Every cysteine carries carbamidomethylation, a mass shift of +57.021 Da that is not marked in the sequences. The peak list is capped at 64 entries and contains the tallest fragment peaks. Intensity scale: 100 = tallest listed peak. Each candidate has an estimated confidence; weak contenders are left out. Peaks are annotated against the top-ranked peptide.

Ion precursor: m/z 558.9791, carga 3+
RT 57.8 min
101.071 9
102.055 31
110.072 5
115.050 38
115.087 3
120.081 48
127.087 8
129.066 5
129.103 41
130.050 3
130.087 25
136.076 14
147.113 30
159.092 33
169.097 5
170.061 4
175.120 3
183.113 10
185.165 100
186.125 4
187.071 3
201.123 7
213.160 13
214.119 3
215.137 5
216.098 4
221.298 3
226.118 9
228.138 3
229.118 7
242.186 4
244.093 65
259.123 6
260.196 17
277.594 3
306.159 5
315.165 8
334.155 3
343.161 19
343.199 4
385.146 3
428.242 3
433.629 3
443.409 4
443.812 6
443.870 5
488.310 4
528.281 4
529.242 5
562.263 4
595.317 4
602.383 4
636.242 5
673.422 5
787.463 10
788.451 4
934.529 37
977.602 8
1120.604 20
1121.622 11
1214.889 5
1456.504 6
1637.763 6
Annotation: 185.17 is a2 | 244.09 is internal-GGE | 120.08 is Imm-F | 129.10 is y1-H2O | 115.05 is internal-GG | 934.53 is y8 | 159.09 is Imm-W | 102.06 is Imm-E | 147.11 is y1 | 130.09 is y1-NH3 | 1120.60 is y9 | 343.16 is internal-VGGE | 260.20 is y2 | 213.16 is b2 | 787.46 is y7 | 201.12 is internal-EV-CO | 229.12 is internal-EV | 673.42 is y6 | 306.16 is internal-WF-CO | 488.31 is y4 | 186.13 is internal-GK | 562.26 is internal-EVWF | 242.19 is a3 | 214.12 is internal-VGG | 187.07 is internal-GE | 334.16 is internal-WF
Proposed sequence: IVGGEVWFNGKDILK [0.99]
Modifications: none
Chemical formula: C79H123N19O21
Monoisotopic mass: 1673.9141 Da
Precursor error: +0.8 ppm
Matched intensity: 74%
Bond coverage: 8 of 14
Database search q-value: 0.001
From protein: ABC transporter ATP-binding protein (oppD, A0A0B7GUI8)
Residues whose order the peaks leave open: I1-V2, G3-V6, G10-K11, D12-I13

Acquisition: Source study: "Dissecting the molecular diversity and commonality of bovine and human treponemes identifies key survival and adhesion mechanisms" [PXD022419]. For digestion, trypsin was used. Instrument: Q Exactive.